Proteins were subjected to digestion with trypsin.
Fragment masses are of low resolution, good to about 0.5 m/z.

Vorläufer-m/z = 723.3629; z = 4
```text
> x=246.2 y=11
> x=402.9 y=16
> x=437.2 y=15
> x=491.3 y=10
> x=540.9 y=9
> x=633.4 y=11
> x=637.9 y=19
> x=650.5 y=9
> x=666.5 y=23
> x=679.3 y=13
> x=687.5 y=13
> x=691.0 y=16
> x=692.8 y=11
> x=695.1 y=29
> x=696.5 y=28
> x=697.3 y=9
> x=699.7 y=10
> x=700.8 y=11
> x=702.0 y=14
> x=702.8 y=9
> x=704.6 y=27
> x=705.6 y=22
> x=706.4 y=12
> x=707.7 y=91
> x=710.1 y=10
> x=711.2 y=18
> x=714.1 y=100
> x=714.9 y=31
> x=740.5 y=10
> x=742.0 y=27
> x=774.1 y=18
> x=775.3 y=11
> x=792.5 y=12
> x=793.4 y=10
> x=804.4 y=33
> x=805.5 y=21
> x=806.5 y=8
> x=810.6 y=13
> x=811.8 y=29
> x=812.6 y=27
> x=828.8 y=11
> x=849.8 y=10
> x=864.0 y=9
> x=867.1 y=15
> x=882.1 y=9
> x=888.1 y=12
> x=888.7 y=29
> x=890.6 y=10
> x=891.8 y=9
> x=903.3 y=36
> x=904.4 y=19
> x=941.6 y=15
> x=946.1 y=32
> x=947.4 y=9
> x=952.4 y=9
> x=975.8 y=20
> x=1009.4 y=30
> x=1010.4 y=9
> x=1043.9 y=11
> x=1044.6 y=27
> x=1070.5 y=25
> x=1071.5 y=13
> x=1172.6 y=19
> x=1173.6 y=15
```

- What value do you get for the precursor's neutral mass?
  2889.422 Da, found by subtracting 1.00728 from the m/z and multiplying the difference by 4.

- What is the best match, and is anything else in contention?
    DLDLDMNKVNIHGGAVSIGHPIGM(ox)SGAR | firm

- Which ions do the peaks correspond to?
  246.2 [y(2)], 402.9 [y(8)(2+)], 540.9 [y(17)(3+)], 707.7 [y(7)], 742.0 [y(16)(2+)], 804.4 [y(8)], 805.5 [y(8) isotope], 810.6 [y(17)(2+)], 867.1 [y(18)(2+)], 890.6 [b(17)(2+)], 941.6 [y(9)], 947.4 [b(18)(2+)], 975.8 [b(19)(2+)], 1044.6 [b(9)]

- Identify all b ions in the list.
  b9, b17, b18 and b19.